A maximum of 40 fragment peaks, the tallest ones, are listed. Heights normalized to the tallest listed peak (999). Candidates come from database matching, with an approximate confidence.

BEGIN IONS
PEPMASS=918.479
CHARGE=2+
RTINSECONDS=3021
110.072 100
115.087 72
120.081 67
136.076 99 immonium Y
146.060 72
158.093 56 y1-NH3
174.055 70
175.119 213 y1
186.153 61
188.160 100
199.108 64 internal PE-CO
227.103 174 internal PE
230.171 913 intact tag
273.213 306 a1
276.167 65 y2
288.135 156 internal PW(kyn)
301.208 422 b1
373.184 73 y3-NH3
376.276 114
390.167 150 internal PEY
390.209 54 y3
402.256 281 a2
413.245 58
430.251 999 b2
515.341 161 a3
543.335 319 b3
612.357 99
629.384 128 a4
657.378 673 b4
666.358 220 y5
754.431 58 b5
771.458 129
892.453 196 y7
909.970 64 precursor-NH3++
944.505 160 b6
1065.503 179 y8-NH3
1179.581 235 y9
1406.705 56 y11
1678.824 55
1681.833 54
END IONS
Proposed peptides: {"(tmt)-AELNPW(kyn)PEYINTR": 0.90}
Elemental formula: C80[13C]4H127N20[15N]O25 | Theoretical neutral mass: 1834.9417 Da | Matched intensity: 86% | Precursor neutral mass: 1834.943 Da

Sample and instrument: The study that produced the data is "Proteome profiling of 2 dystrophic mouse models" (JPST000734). The sample under study is from Mus musculus. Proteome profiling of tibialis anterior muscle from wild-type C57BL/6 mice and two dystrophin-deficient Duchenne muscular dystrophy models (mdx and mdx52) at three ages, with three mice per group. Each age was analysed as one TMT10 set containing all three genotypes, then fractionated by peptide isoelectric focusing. Experimental condition: strain: C57BL/6 background; material: tibialis anterior muscle; health: mixed: healthy and Duchenne muscular dystrophy models; time: 16 weeks of age; multiplexed genotypes: wild type, mdx, mdx52 (3 mice each); fraction: IEF fraction 46. Digestion: trypsin. The mass spectrometer used was Q Exactive, with HCD as the fragmentation method.